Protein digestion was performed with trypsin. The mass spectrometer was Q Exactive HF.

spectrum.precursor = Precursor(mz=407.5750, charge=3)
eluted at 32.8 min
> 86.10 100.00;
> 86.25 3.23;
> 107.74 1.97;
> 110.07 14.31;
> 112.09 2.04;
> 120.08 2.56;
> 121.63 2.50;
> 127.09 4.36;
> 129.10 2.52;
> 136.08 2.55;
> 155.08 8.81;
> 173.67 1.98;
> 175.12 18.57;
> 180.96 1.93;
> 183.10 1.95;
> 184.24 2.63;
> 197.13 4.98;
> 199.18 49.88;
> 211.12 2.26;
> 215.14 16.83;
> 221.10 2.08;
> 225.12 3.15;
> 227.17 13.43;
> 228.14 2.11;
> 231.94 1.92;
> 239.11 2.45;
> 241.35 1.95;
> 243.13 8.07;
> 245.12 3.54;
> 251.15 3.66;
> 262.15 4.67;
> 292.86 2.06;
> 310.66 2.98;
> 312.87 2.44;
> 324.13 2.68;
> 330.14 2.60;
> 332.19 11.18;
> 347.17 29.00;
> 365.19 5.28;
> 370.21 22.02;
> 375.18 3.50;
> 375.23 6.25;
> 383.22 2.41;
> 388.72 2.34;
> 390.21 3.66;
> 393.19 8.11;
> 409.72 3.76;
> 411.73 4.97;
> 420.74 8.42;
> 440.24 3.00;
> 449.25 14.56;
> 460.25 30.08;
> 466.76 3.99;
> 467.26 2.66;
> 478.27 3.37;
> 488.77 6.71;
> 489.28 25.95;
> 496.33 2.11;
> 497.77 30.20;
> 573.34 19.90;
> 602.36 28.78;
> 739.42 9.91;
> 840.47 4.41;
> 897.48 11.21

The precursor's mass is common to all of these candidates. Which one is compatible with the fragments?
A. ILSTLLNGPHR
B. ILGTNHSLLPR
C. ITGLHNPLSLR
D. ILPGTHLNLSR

ILPGTHLNLSR, candidate D.

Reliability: near certain
Labelled peaks:
86.10,L/I immonium
110.07,H immonium
112.09,R-17 immonium
127.09,internal-PG-28
155.08,internal-PG
175.12,y1
199.18,a2
211.12,internal-TH-28
221.10,internal-TH-18
227.17,b2
228.14,internal-LN
239.11,internal-TH
245.12,y2-17
251.15,internal-HL
262.15,y2
332.19,y9(3+)
365.19,internal-HLN
370.21,y6(2+)
375.23,y3
393.19,internal-PGTH
411.73,y7-18(2+)
420.74,y7(2+)
440.24,y8-18(2+)
449.25,y8(2+)
478.27,internal-HLNL
488.77,y9-18(2+)
489.28,y4
497.77,y9(2+)
602.36,y5
739.42,y6
840.47,y7
897.48,y8